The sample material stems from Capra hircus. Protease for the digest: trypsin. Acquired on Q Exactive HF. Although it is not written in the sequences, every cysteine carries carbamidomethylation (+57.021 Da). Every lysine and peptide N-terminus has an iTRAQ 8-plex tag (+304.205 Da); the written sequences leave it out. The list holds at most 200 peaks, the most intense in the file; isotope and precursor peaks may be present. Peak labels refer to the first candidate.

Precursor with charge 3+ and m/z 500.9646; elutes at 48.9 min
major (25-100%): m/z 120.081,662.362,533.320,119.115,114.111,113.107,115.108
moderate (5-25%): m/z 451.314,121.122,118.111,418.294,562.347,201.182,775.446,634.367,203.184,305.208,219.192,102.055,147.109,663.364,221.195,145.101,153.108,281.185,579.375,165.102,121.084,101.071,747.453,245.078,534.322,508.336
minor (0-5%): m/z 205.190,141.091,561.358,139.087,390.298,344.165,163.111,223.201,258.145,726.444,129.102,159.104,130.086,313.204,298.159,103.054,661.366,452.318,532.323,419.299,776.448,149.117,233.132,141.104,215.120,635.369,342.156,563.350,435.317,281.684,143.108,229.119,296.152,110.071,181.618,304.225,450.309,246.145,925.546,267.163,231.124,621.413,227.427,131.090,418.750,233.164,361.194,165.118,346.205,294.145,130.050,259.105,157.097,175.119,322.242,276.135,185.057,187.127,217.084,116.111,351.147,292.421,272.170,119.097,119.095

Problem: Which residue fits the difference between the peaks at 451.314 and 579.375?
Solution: Gap: 128.061 | Match: glutamine (Q) | Residue mass: 128.059

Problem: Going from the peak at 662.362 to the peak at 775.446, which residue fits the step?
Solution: The interval measures 113.084 and matches leucine or isoleucine (L/I), residue mass 113.084.

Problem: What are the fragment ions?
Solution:
m/z 451.314: y1
m/z 579.375: y2
m/z 726.444: y3
m/z 418.294: b1
m/z 533.320: b2
m/z 662.362: b3
m/z 775.446: b4
m/z 562.347: y2-17
m/z 390.298: a1
m/z 634.367: a3
m/z 747.453: a4
m/z 276.135: int. FQ
m/z 101.071: immonium Q
m/z 102.055: immonium E
m/z 113.107: reporter ion
m/z 114.111: reporter ion
m/z 115.108: reporter ion
m/z 116.111: reporter ion
m/z 118.111: reporter ion
m/z 119.115: reporter ion
m/z 121.122: reporter ion
m/z 419.299: b1 iso1
m/z 452.318: y1 iso1
m/z 534.322: b2 iso1
m/z 563.350: y2-17 iso1
m/z 635.369: a3 iso1
m/z 663.364: b3 iso1
m/z 776.448: b4 iso1

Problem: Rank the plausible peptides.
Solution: IDELFQK
Reliability: confident